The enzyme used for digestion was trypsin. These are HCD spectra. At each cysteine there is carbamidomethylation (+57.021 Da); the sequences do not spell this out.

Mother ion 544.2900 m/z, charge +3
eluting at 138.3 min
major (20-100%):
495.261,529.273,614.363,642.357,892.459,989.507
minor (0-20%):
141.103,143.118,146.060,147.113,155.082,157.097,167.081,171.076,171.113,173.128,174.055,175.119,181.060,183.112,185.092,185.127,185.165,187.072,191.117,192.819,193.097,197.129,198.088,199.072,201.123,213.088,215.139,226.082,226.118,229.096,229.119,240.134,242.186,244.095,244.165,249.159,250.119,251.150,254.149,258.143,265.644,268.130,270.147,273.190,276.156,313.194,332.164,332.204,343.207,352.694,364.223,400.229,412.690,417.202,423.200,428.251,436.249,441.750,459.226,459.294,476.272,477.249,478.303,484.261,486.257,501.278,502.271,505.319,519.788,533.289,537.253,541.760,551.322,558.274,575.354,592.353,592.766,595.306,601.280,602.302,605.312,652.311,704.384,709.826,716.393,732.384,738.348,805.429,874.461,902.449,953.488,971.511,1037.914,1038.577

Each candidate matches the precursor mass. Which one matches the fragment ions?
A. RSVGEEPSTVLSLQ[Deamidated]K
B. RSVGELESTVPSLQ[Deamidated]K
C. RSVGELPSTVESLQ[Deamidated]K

Option C, RSVGELPSTVESLQ[Deamidated]K.

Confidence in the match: 90%
Peak annotations: 147.113 y1, 157.097 int VG, 167.081 int PS-18, 173.128 int TV-28, 183.112 int TV-18, 185.092 int PS, 187.072 int GE, 201.123 int TV, 229.119 int VE, 258.143 y2-18, 276.156 y2, 343.207 b3, 352.694 y6^2, 400.229 b4, 476.272 y4, 486.257 y9-18^2, 495.261 y9^2, 501.278 a5, 529.273 b5, 601.280 int PSTVES, 605.312 y5, 614.363 a6, 642.357 b6, 704.384 y6, 805.429 y7, 874.461 y8-18, 892.459 y8, 971.511 y9-18, 989.507 y9